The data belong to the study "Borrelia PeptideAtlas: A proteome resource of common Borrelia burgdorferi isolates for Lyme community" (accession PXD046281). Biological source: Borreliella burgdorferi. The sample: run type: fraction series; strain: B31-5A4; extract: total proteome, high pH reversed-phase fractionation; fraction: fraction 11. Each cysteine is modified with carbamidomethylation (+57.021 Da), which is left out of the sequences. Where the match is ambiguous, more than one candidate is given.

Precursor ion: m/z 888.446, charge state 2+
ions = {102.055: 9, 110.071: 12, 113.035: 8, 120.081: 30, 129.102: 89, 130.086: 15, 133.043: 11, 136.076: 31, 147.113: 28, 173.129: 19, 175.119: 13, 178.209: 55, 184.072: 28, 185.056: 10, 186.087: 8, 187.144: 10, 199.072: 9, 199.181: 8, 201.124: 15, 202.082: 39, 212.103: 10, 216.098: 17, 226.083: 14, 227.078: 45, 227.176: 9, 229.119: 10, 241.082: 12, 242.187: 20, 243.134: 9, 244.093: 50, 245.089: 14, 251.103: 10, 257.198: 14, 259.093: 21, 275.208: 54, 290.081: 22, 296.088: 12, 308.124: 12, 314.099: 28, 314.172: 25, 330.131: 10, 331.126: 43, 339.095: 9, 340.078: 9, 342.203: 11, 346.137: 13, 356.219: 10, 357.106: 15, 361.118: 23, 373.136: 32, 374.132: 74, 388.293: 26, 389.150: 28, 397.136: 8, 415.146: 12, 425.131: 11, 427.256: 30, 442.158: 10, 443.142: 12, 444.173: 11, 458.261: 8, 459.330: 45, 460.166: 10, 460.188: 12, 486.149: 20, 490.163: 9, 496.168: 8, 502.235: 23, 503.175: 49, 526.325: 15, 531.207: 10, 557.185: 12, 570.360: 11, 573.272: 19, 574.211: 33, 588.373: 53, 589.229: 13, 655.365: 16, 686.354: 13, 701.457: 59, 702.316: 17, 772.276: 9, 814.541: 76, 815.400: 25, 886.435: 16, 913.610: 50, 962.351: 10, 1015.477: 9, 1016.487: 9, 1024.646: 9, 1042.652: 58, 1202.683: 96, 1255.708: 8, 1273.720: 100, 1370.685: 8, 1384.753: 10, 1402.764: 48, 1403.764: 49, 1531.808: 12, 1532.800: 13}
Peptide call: [+42.0106]-SN[+0.9840]EEACEVIIEAIKK, 0.80 / [+42.0106]-SNEEACEVIIEAIKK via the M+1 peak, 0.05
The 1 Da shift has two readings: isotope or deamidation.
Precursor neutral mass: 1774.877 Da
What each peak is under the best match:
- 1273.720: y11
- 1202.683: y10
- 129.102: y1-H2O
- 814.541: y7
- 701.457: y6
- 1042.652: y9
- 275.208: y2
- 588.373: y5
- 913.610: y8
- 1403.764: y12+i
- 1402.764: y12
- 459.330: y4
- 427.256: internal IIEA
- 389.150: internal CEV
- 147.113: y1
- 388.293: y3
- 314.172: internal IEA
- 361.118: internal EAC
- 502.235: internal CEVI
- 290.081: internal CE
- 259.093: internal EE
- 242.187: internal IK
- 201.124: internal EV-CO
- 130.086: y1-NH3
- 257.198: y2-H2O
- 1532.800: y13+i
- 460.188: internal ACEV
- 1531.808: y13
- 241.082: internal EE-H2O
- 133.043: imm(C(cam))
- 570.360: y5-H2O
- 342.203: internal EVI
- 330.131: internal EEA
- 1384.753: y12-H2O
- 229.119: internal EV
- 356.219: internal IIE
- 962.351: b8
- 490.163: internal EEAC
- 1024.646: y9-H2O
- 102.055: a1
- 227.176: internal II
- 243.134: internal IE
- 199.181: internal II-CO
- 1255.708: y11-H2O